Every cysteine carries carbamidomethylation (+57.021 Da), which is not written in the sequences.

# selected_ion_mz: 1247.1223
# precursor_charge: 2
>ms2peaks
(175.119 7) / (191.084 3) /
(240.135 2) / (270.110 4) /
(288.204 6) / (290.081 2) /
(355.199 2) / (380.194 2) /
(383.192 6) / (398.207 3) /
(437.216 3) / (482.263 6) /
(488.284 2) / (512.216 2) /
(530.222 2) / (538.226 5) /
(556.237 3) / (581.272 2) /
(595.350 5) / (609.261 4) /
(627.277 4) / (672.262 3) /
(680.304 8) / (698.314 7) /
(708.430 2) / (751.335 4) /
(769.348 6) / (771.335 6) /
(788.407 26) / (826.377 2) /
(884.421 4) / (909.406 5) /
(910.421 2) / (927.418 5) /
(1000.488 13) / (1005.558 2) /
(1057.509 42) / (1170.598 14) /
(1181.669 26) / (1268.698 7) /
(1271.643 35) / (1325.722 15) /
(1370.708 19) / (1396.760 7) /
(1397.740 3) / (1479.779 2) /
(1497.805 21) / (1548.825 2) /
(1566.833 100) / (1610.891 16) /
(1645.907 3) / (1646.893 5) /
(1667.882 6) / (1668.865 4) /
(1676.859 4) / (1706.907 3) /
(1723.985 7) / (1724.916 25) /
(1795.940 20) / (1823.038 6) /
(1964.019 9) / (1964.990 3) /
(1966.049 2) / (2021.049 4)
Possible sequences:
#1 AAADGSGPAAGTPVVTLGPDGGWAELR [almost certain]
Mods: none | Formula: C108H169N31O37 | Monoisotopic mass: 2492.2296 Da | Precursor mass error: +0.2 ppm | Source protein: Zinc-type alcohol dehydrogenase-like protein (SRIMR7_35240, A0ABY3ZDF2) | Residues: 67-93
Fragment ions:
- 175.119: y1 +R
- 288.204: y2 +L
- 488.284: y4 +AE
- 788.407: y7 +GGW
- 1000.488: y9 +PD
- 1057.509: y10 +G
- 1170.598: y11 +L
- 1271.643: y12 +T
- 1370.708: y13 +V
- 1566.833: y15 +PV
- 1667.882: y16 +T
- 1724.916: y17 +G
- 1795.940: y18 +A
- 1964.019: y20 +PA
- 2021.049: y21 +G
- 530.222: b7
- 627.277: b8 +P
- 698.314: b9 +A
- 769.348: b10 +A
- 826.377: b11 +G
- 927.418: b12 +T
- 1548.825: y15-H2O
- 1706.907: y17-H2O
- 512.216: b7-H2O
- 609.261: b8-H2O
- 680.304: b9-H2O
- 751.335: b10-H2O
- 909.406: b12-H2O
- 240.135: internal PAA
- 270.110: internal GPD
- 355.199: internal GTPV
- 383.192: internal LGPD
- 398.207: internal PAAGT

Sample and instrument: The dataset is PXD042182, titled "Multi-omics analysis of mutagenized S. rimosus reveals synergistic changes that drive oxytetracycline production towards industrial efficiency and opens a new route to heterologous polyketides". The biological material was derived from Streptomyces rimosus subsp. rimosus. Recorded for this sample: material: cells. Cleaved with trypsin. The instrument used was Q Exactive HF. These are deconvoluted peaks, so an ion of higher charge, the precursor included, can appear at its 1+ m/z.